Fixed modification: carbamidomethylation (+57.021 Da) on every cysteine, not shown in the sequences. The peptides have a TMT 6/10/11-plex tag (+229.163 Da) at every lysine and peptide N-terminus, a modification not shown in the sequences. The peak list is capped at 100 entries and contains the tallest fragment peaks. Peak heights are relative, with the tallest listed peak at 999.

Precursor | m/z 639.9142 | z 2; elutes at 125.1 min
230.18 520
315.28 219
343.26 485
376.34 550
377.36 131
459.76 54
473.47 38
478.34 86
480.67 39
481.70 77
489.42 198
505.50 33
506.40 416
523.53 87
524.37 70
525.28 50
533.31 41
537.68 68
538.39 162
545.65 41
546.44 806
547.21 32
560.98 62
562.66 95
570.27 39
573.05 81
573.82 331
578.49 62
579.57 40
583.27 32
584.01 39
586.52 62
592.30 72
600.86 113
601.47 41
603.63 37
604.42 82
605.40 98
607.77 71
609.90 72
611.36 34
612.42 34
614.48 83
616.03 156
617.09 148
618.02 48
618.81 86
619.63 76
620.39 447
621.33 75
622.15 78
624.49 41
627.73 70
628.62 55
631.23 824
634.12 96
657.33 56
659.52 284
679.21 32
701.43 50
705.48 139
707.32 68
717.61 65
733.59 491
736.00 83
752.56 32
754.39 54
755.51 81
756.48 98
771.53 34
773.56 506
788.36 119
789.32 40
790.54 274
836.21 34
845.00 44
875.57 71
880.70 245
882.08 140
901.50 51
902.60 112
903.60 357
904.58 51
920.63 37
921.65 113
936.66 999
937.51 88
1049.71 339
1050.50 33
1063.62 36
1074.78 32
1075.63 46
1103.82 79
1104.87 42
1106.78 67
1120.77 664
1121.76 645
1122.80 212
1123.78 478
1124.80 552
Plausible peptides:
  LYNLGLK	confident
Chemical formula: C55[13C]8H105N11[15N]2O14
Matched intensity: 48%
Backbone bonds with an ion: 6 of 6
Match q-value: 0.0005
Protein match: Trimethylguanosine synthase (TGS1, Q96RS0)
Location: 38-44
Taxon: Homo sapiens
Assigned peaks: 315.28 a1; 343.26 b1; 376.34 y1; 377.36 y1 isotope; 478.34 a2; 489.42 y2; 506.40 b2; 546.44 y3; 620.39 b3; 621.33 b3 isotope; 631.23 parent-H2O++; 659.52 y4; 705.48 a4; 733.59 b4; 755.51 y5-H2O; 756.48 y5-NH3; 773.56 y5; 790.54 b5; 875.57 a6; 903.60 b6; 904.58 b6 isotope; 936.66 y6; 937.51 y6 isotope

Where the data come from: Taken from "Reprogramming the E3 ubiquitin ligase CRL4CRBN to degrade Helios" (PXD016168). The sample originates from Homo sapiens. Conditions of this sample: run type: fraction series; strain: Jurkat; material: cells; health: T-cell acute lymphoblastic leukemia cell line; time: 4 hours; tmt channels: vehicle (DMSO) x3, ALV1 1 µM, ALV2 1 µM; fraction: 16. Enzyme used for proteolysis: trypsin. Fragmentation by CID; spectra measured on Orbitrap Fusion Lumos. MS2 resolution: low (0.5 m/z tolerance).